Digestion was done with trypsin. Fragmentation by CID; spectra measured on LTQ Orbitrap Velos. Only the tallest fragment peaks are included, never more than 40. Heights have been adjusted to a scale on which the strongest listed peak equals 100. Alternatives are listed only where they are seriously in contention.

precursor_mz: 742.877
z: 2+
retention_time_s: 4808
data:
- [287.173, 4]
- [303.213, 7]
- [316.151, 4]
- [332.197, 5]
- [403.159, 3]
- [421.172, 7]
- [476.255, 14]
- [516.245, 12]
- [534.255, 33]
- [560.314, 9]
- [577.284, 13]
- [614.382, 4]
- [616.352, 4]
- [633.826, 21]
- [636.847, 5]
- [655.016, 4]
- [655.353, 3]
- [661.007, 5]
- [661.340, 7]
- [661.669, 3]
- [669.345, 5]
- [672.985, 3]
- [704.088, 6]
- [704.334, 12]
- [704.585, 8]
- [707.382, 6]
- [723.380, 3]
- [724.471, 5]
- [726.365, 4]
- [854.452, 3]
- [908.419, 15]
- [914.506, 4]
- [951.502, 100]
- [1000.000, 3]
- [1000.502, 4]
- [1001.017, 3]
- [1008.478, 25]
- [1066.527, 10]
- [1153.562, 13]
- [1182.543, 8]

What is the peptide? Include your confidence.
FAISN[Deamidated]PFFGAEKR
Posterior probability: 0.99
Other possibilities: n/a

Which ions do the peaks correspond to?
y8	951.502
b5	534.255
y11^2	633.826
b8-NH3	908.419
y8^2	476.255
y10^2	577.284
y10	1153.562
b5-H2O	516.245
y9	1066.527
y5	560.314
b11	1182.543
y2	303.213
y6	707.382
y12^2	669.345
b3	332.197
internal ISN[Deamidated]	316.151
y7	854.452

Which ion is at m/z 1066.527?
m/z 1066.527: y9, the last 9 residues (NPFFGAEKR), charge 1+.

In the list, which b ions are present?
b3, b5 and b11.